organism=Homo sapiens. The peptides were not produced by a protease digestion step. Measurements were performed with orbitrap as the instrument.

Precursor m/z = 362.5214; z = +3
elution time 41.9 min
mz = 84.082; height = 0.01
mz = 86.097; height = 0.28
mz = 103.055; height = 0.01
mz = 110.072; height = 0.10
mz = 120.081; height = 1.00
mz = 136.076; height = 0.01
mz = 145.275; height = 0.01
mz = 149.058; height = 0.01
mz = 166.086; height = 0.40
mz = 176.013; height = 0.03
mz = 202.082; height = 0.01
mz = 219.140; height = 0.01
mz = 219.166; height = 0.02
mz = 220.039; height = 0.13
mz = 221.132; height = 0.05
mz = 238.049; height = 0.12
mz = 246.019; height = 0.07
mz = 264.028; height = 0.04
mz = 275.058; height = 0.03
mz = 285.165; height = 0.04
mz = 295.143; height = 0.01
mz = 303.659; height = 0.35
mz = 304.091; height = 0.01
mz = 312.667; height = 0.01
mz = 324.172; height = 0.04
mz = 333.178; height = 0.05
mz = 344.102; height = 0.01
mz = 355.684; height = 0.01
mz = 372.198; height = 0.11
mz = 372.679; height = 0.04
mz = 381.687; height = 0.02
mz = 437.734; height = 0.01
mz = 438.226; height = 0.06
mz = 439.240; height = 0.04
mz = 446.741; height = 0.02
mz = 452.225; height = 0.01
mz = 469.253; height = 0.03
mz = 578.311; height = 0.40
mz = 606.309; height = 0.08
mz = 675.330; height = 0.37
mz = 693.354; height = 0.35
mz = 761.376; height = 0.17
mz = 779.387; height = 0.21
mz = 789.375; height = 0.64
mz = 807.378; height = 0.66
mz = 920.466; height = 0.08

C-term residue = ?
F, that is, phenylalanine.

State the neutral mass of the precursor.
1084.542 Da [(m/z − 1.00728) × 3].

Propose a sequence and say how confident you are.
- RQSPHSNLF (0.99)

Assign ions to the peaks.
166.086 y1 +F, 285.165 b2 +RQ, 372.198 b3 +S, 469.253 b4 +P, 606.309 b5 +H, 303.659 b5(2+), 807.378 b7 +SN, 920.466 b8 +L, 452.225 b4-NH3, 295.143 b5-NH3(2+), 675.330 b6-H2O, 789.375 b7-H2O, 578.311 a5, 779.387 a7, 202.082 int SN, 86.097 immonium L/I, 110.072 immonium H, 120.081 immonium F

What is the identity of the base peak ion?
At m/z 120.081: immonium F, corresponding to the immonium ion of phenylalanine.

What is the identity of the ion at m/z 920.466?
It is b8 at m/z 920.466: the first 8 residues (RQSPHSNL), charge 1+.

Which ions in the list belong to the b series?
b2, b3, b4, b5, b7 and b8.

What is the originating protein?
Origin recognition complex subunit 4 (ORC4, O43929), residues 30 to 38.